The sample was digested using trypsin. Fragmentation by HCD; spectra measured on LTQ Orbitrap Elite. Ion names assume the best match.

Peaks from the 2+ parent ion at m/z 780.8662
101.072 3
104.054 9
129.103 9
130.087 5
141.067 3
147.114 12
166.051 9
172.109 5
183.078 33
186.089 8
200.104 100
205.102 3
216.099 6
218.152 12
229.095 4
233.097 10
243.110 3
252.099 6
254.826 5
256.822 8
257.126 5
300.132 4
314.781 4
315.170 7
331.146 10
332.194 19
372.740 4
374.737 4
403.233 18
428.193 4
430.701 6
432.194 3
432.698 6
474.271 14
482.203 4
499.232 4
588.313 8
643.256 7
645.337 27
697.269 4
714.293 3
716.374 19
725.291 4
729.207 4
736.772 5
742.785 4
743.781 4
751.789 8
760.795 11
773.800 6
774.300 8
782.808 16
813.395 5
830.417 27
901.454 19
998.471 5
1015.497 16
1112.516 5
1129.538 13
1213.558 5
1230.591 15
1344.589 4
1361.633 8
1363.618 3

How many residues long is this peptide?
The peptide is 16 residues long.

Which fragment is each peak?
147.114 → y1+
218.152 → y2+
332.194 → y3+
403.233 → y4+
474.271 → y5+
588.313 → y6+
645.337 → y7+
716.374 → y8+
830.417 → y9+
901.454 → y10+
1015.497 → y11+
1129.538 → y12+
1230.591 → y13+
1361.633 → y14+
200.104 → b2+
331.146 → b3+
432.194 → b4+
129.103 → y1-H2O+
130.087 → y1-NH3+
315.170 → y3-NH3+
813.395 → y9-NH3+
998.471 → y11-NH3+
1112.516 → y12-NH3+
1213.558 → y13-NH3+
183.078 → b2-NH3+
643.256 → b6-NH3+
714.293 → b7-NH3+
172.109 → a2+
186.089 → internal NA
205.102 → internal MT-CO
216.099 → internal TN
229.095 → internal NN
233.097 → internal MT
243.110 → internal NAG
257.126 → internal ANA
300.132 → internal NNA
101.072 → Imm-Q
104.054 → Imm-M

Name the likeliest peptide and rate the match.
AQMTNNANAGNAANAK (0.99)

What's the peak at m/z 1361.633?
That peak, m/z 1361.633, is y14+: the last 14 residues (MTNNANAGNAANAK), charge 1+.

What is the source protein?
Rab family GTPase (YPT1, Q5AI00), residues 171 to 186.

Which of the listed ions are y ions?
y1, y2, y3, y4, y5, y6, y7, y8, y9, y10, y11, y12, y13 and y14.